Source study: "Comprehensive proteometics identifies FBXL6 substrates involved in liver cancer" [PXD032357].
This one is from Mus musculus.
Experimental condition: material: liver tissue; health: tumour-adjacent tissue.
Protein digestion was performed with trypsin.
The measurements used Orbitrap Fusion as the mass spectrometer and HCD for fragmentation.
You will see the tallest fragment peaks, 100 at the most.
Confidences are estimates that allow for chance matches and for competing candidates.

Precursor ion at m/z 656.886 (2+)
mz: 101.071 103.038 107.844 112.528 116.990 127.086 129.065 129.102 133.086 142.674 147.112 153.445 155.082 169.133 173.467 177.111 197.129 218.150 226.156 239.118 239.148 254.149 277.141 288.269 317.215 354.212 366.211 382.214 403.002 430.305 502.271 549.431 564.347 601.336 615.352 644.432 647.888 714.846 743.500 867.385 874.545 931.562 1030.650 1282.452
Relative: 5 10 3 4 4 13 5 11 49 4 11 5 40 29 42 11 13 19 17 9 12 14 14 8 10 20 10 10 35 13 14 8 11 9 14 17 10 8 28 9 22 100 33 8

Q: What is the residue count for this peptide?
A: 14 residues.

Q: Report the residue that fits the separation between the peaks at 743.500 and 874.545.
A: Here the gap is 131.045, a match for methionine (M) with its residue mass of 131.040.

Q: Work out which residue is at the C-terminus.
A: It is lysine (K).

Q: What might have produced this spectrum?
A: GAGPVGMVTLLVAK
Match confidence: very high, 99%

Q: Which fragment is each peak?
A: 147.11 -> y1 | 218.15 -> y2 | 317.22 -> y3 | 430.31 -> y4 | 644.43 -> y6 | 743.50 -> y7 | 874.55 -> y8 | 931.56 -> y9 | 564.35 -> y11++ | 129.07 -> b2 | 382.21 -> b5 | 129.10 -> y1-H2O | 101.07 -> a2 | 354.21 -> a5 | 647.89 -> prec-H2O++ | 254.15 -> internal-GPV

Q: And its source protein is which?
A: Sorbitol dehydrogenase (Sord, Q64442), residues 180 to 193.

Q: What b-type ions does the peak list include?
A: b2 and b5.

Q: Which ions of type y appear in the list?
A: y1, y2, y3, y4, y6, y7, y8, y9 and y11.

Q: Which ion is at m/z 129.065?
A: The signal at m/z 129.065 corresponds to b2, namely the first 2 residues (GA), charge 1+.